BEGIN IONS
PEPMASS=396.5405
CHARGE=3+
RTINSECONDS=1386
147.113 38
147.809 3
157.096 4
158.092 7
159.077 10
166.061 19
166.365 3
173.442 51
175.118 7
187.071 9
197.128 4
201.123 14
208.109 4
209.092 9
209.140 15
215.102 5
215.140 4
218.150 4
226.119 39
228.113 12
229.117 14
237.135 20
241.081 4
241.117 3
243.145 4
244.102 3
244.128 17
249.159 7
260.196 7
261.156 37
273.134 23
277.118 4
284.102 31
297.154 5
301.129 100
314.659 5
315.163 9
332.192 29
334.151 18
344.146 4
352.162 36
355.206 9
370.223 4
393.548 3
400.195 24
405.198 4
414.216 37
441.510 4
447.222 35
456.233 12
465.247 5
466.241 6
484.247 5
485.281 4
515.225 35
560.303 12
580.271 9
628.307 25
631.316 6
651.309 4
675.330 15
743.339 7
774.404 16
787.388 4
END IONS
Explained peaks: 147.113 y1+ +K | 261.156 y2+ +N | 332.192 y3+ +A | 447.222 y4+ +D | 560.303 y5+ +I | 675.330 y6+ +D | 774.404 y7+ +V | 456.233 y8++ +H | 414.216 b3+ +LYH | 628.307 b5+ +VD | 314.659 b5++ | 243.145 y2-H2O+ | 244.128 y2-NH3+ | 315.163 y3-NH3+ | 249.159 a2+ | 344.146 int(DID) | 352.162 int(HVD) | 400.195 int(YHV) | 465.247 int(HVDI) | 515.225 int(YHVD)
Candidate peptides: {"LYHVDIDANK": "99%"}
Modifications: none
Precursor mass error: +1.2 ppm
Intensity explained: 43%
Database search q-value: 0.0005
Precursor neutral mass: 1186.600 Da
Order not fixed by the main ion series: L1-Y2

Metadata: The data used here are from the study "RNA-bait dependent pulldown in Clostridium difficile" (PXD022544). The specimen is from Clostridioides difficile 630. Experimental condition: strain: 630; material: cell lysate; extract: RNA-bait pull-down eluate (streptavidin beads). The proteins underwent trypsin digestion. Run on Orbitrap Fusion, fragmented with HCD.